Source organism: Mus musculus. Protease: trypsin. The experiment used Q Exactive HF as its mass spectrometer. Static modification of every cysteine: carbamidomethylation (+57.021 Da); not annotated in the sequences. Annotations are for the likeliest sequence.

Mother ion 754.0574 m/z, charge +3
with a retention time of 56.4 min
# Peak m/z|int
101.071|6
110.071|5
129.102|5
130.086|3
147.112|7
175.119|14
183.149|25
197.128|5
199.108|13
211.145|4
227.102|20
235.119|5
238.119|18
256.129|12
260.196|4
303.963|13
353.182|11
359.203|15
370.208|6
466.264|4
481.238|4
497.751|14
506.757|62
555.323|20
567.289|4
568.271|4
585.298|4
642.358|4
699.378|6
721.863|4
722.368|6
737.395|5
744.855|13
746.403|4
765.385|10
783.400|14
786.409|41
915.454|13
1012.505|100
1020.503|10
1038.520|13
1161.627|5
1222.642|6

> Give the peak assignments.
m/z 175.119: y_1 +R
m/z 359.203: y_3 +PS
m/z 555.323: y_5 +PV
m/z 642.358: y_6 +S
m/z 699.378: y_7 +G
m/z 786.409: y_8 +S
m/z 915.454: y_9 +E
m/z 1012.505: y_10 +P
m/z 506.757: y_10(2+)
m/z 1222.642: y_12 +PI
m/z 370.208: b_3 +QLQ
m/z 585.298: b_5 +QS
m/z 783.400: b_7 +PT
m/z 1038.520: b_10 +PAS
m/z 497.751: y_10-18(2+)
m/z 353.182: b_3-17
m/z 481.238: b_4-17
m/z 567.289: b_5-18
m/z 568.271: b_5-17
m/z 765.385: b_7-18
m/z 1020.503: b_10-18
m/z 101.071: a_1
m/z 183.149: PI-28 internal
m/z 197.128: PV internal
m/z 199.108: PT internal
m/z 211.145: PI internal
m/z 227.102: PE internal
m/z 238.119: PAS-18 internal
m/z 256.129: PAS internal
m/z 466.264: PASPI internal

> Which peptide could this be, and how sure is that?
QLQQSPTPASPIPESGSPVPSR (confidence 99%)

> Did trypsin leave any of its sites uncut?
No missed cleavages.

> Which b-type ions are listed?
b3, b5, b7 and b10.